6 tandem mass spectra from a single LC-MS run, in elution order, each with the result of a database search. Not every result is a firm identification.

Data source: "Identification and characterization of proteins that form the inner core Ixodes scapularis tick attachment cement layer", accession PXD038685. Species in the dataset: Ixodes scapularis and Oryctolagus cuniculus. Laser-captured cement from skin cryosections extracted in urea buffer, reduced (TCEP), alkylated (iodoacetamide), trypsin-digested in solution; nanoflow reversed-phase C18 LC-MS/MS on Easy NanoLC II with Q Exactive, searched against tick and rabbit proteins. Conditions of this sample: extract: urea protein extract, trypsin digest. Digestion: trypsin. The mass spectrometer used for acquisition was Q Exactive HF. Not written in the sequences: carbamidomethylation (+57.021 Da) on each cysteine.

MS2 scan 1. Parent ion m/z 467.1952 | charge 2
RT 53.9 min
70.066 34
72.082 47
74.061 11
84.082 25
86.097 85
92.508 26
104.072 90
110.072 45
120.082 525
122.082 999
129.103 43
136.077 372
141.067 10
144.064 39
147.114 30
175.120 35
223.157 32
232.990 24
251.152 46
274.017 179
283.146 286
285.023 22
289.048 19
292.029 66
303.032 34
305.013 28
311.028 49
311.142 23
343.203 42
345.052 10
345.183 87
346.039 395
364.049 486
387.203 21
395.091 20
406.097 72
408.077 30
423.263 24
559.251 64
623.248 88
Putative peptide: FYGDM(ox)ER, probability 75%; or another sequence or form, probability 25%
Marked peaks:
120.082,Imm-F
136.077,Imm-Y
175.120,y(1)
283.146,a(2)
311.142,b(2)
559.251,y(5)-CH4SO
623.248,y(5)

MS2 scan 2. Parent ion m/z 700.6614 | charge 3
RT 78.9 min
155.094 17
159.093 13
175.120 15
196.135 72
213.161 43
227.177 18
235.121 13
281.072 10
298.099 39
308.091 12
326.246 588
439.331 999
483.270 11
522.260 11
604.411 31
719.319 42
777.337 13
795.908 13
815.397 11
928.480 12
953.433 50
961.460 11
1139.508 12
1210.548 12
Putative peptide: HCPDPGLIAWPHPTACDR, probability 90%
Marked peaks:
159.093,Imm-W
175.120,y(1)
298.099,b(2)
719.319,y(6)
777.337,b(7)
795.908,y(14)(2+)
953.433,y(8)
961.460,b(9)
1139.508,y(9)
1210.548,y(10)

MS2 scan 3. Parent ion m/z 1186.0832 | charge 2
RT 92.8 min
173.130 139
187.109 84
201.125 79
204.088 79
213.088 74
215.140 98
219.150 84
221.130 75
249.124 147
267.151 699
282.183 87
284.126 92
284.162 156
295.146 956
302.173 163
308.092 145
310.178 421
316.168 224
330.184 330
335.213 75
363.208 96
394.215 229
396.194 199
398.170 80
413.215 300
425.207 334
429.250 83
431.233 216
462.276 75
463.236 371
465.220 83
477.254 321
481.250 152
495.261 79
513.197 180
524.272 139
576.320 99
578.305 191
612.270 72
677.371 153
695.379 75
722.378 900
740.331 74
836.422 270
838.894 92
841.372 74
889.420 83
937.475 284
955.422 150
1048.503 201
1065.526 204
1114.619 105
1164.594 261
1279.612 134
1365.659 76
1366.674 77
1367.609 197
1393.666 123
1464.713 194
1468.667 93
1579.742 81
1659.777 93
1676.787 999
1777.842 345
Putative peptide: FFVSITPDANDVQTNPTVDYK, probability 99%
Marked peaks:
173.130,internal-SI-CO
187.109,internal-VS
201.125,internal-SI
213.088,internal-PD
215.140,internal-IT
267.151,a(2)
284.126,internal-PDA
284.162,internal-SIT-H2O
295.146,b(2)
302.173,internal-SIT
310.178,y(2)
394.215,b(3)
398.170,internal-PDAN
425.207,y(3)
463.236,b(4)-H2O
481.250,b(4)
513.197,internal-PDAND
524.272,y(4)
576.320,b(5)-H2O
612.270,internal-PDANDV
677.371,b(6)-H2O
695.379,b(6)
722.378,y(6)
836.422,y(7)
838.894,y(15)(2+)
889.420,y(16)(2+)
937.475,y(8)
1048.503,y(9)-NH3
1065.526,y(9)
1164.594,y(10)
1279.612,y(11)
1393.666,y(12)
1464.713,y(13)
1579.742,y(14)
1659.777,y(15)-NH3
1676.787,y(15)
1777.842,y(16)

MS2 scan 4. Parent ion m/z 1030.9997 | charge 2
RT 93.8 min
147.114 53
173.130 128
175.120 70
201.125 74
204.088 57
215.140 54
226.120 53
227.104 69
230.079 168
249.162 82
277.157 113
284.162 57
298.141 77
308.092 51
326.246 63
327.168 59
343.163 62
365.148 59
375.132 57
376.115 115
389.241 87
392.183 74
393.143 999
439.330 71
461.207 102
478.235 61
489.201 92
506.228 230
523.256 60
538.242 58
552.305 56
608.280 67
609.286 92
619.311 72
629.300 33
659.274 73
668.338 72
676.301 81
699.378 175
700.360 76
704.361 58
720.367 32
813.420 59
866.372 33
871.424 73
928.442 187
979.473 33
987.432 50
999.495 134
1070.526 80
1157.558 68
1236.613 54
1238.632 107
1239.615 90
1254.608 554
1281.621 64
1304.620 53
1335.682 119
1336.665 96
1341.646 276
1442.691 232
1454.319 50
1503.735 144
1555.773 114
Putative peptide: NDYLLTSPSAAGGDFYLEK, probability 99%
Marked peaks:
147.114,y(1)
215.140,internal-LT
230.079,b(2)
249.162,internal-YL-CO
277.157,internal-YL
327.168,internal-PSAA
343.163,internal-SPSA
365.148,a(3)
375.132,b(3)-H2O
376.115,b(3)-NH3
389.241,y(3)
392.183,internal-DYL
393.143,b(3)
478.235,a(4)
489.201,b(4)-NH3
506.228,b(4)
552.305,y(4)
619.311,b(5)
699.378,y(5)
720.367,b(6)
871.424,y(7)
928.442,y(8)
999.495,y(9)
1070.526,y(10)
1157.558,y(11)
1236.613,y(12)-H2O
1254.608,y(12)
1341.646,y(13)
1442.691,y(14)
1555.773,y(15)

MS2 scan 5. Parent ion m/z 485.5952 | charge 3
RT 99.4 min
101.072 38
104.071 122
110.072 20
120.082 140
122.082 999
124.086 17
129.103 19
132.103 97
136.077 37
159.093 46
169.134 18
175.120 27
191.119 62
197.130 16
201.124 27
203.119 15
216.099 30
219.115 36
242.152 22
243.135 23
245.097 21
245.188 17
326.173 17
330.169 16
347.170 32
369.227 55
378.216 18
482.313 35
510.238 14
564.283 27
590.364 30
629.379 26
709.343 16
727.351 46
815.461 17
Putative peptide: QAPVPM(ox)WFIPPR, probability 90%
Marked peaks:
101.072,a(1)
120.082,Imm-F
159.093,Imm-W
175.120,y(1)
369.227,y(3)
378.216,b(4)-H2O
482.313,y(4)
629.379,y(5)
815.461,y(6)

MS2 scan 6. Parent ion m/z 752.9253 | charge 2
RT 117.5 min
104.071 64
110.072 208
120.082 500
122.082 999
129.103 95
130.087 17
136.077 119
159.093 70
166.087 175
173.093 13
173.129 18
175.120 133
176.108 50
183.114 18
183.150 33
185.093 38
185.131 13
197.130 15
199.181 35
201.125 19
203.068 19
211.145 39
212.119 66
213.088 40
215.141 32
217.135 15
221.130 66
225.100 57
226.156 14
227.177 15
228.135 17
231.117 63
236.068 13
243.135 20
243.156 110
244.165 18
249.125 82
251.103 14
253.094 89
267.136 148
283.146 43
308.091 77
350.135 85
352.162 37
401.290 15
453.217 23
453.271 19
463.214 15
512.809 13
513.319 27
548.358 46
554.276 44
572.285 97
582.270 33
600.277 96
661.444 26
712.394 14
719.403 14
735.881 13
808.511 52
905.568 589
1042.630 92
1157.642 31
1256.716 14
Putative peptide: FTVDHPFLFLIR, probability 99%
Marked peaks:
110.072,Imm-H
120.082,Imm-F
173.129,internal-TV-CO
175.120,y(1)
183.114,internal-TV-H2O
199.181,internal-LI-CO
201.125,internal-TV
221.130,a(2)
225.100,internal-DH-CO
227.177,internal-LI
231.117,b(2)-H2O
249.125,b(2)
253.094,internal-DH
352.162,internal-VDH
401.290,y(3)
463.214,b(4)
548.358,y(4)
572.285,a(5)
582.270,b(5)-H2O
600.277,b(5)
661.444,y(5)
808.511,y(6)
905.568,y(7)
1042.630,y(8)
1157.642,y(9)
1256.716,y(10)